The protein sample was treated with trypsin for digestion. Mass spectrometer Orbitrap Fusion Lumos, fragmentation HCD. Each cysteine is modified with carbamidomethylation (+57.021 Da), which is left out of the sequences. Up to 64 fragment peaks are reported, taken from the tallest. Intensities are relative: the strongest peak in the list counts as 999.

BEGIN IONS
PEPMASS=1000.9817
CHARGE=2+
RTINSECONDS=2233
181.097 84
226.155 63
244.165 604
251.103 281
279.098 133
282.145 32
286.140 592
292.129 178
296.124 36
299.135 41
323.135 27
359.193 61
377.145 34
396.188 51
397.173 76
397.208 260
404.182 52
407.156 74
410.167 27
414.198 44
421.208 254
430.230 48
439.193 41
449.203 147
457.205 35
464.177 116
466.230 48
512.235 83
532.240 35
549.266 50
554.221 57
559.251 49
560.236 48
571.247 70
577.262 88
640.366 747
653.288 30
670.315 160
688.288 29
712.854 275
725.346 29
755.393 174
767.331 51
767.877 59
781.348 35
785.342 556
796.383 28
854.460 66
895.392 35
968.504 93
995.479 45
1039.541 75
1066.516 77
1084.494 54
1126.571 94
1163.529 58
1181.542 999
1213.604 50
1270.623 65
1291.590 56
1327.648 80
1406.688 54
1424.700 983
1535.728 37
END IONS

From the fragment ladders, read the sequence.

Neutral mass 1999.949 Da (precursor m/z 1000.9817, 2+).

y ions in order from the C-terminus, measured from water plus a proton (19.018):
y2 244.165: +225.147 = a gap, perhaps K + P
y3 359.193: +115.028 = D
y4 430.230: +71.037 = A
y6 640.366: +210.136 = a gap, perhaps L/I + P
y7 755.393: +115.027 = D
y8 854.460: +99.067 = V
y9 968.504: +114.044 = N
y10 1039.541: +71.037 = A
y11 1126.571: +87.030 = S
y12 1213.604: +87.033 = S
y13 1270.623: +57.019 = G
y14 1327.648: +57.025 = G
y15 1424.700: +97.052 = P
Taking the last y ion from MH+ leaves 576.26 = a stretch that the mass alone does not identify

Starting from a proton (1.007), the b series reads from the N-terminus:
b(n) 286.140: +285.133 = a gap, perhaps E + R, or V + W
b(n) 449.203: +163.063 = Y
b(n) 577.262: +128.059 = Q

The steps fix <285.133>YQPGGSSANVD<210.136>AD<225.147>, where a mass stands for residues that they leave open.

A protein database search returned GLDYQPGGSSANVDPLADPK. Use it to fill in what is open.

GLD accounts for the 285.133 gap (calc. 285.132).
PL accounts for the 210.136 gap (calc. 210.137).
PK accounts for the 225.147 gap (calc. 225.148).
The peptide's calculated mass is 1999.949 Da.

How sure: 0.99
Ion assignments: 244.165 -> y2, 359.193 -> y3, 430.230 -> y4, 640.366 -> y6, 755.393 -> y7, 854.460 -> y8, 968.504 -> y9, 1039.541 -> y10, 1126.571 -> y11, 1213.604 -> y12, 1270.623 -> y13, 1327.648 -> y14, 1424.700 -> y15, 712.854 -> y15++, 286.140 -> b3, 449.203 -> b4, 577.262 -> b5, 226.155 -> y2-H2O, 1406.688 -> y15-H2O, 1535.728 -> y16-NH3, 767.877 -> y16-H2O++, 559.251 -> b5-H2O, 560.236 -> b5-NH3, 421.208 -> a4, 549.266 -> a5, 251.103 -> int DY-CO, 279.098 -> int DY, 292.129 -> int YQ, 299.135 -> int PGGS, 397.208 -> int DPLA, 407.156 -> int DYQ, 457.205 -> int PGGSSA